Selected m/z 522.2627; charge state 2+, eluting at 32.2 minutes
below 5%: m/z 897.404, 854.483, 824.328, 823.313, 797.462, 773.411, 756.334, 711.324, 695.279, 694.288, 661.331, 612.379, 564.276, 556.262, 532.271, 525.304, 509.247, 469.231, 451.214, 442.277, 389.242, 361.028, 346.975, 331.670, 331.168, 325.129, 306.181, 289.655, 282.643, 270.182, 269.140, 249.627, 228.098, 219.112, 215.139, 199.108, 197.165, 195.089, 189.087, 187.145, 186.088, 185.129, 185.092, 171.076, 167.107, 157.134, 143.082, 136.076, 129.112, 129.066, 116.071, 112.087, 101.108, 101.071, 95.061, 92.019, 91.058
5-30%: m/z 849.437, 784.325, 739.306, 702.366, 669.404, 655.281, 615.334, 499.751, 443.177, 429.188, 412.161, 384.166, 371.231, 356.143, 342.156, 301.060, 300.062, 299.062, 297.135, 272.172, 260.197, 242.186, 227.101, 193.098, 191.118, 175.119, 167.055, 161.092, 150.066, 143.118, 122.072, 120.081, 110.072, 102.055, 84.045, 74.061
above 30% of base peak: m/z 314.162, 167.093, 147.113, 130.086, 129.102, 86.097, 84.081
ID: M(ox)GHALEEIK
Confidence: highly likely, 85%
Modifications: oxidation on M1 | Formula: C44H74N12O15S | Calculated monoisotopic mass: 1042.5117 Da | Bond coverage: 3 of 8 | Neutral mass: 1042.511 Da | Order taken from the database: M1-E6
Peaks accounted for:
86.097  imm(L/I)
147.113  y1
129.102  y1-H2O
130.086  y1-NH3
84.081  imm(K-NH3)
260.197  y2
102.055  imm(E)
784.325  b7
242.186  y2-H2O
655.281  b6
110.072  imm(H)
84.045  imm(E-H2O)
371.231  y3-H2O
389.242  y3
756.334  a7
897.404  b8
101.108  imm(K)
Likely co-fragmented peptide: TSGGAGGLGPLR, 2+, precursor 521.79. Ions: y1 175.119, b2 189.087, y4 442.277, y6 612.379, y7 669.404, y9 797.462, y10 854.483

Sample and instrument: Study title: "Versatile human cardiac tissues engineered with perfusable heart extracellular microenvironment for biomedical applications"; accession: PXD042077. Sample source (organism): Sus scrofa domesticus. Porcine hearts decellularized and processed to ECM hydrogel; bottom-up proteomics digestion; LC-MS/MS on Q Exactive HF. Protein digestion was performed with trypsin. Spectra from Q Exactive HF, fragmentation method HCD.